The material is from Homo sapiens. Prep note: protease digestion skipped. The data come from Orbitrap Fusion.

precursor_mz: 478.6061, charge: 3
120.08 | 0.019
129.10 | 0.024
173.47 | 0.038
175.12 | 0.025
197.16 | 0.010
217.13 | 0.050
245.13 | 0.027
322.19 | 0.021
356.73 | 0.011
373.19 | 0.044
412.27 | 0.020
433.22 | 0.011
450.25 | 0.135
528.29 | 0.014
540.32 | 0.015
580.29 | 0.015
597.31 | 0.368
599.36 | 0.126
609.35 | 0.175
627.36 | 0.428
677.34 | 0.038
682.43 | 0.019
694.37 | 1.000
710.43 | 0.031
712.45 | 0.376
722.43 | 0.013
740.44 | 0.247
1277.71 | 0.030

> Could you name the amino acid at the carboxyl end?
Arginine, written R.

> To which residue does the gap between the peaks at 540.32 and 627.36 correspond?
The step is 87.04; serine (S) has residue mass 87.03 and matches it.

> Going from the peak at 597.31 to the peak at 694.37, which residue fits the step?
A difference of 97.06 is observed; it matches proline (P), residue mass 97.05.

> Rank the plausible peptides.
{"GVVRGASIPFQFR": 0.99}

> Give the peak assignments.
y1 175.12; y2 322.19; y3 450.25; y4 597.31; y5 694.37; y11 1277.71; b4 412.27; b6 540.32; b7 627.36; b8 740.44; y3-NH3 433.22; y4-NH3 580.29; y5-NH3 677.34; b7-H2O 609.35; b8-H2O 722.43; a2 129.10; a7 599.36; a8 712.45; internal PF-CO 217.13; internal PF 245.13; internal PFQ 373.19; F immonium 120.08

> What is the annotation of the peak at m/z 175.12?
For m/z 175.12, the assignment is y1: the last residue (R), charge 1+.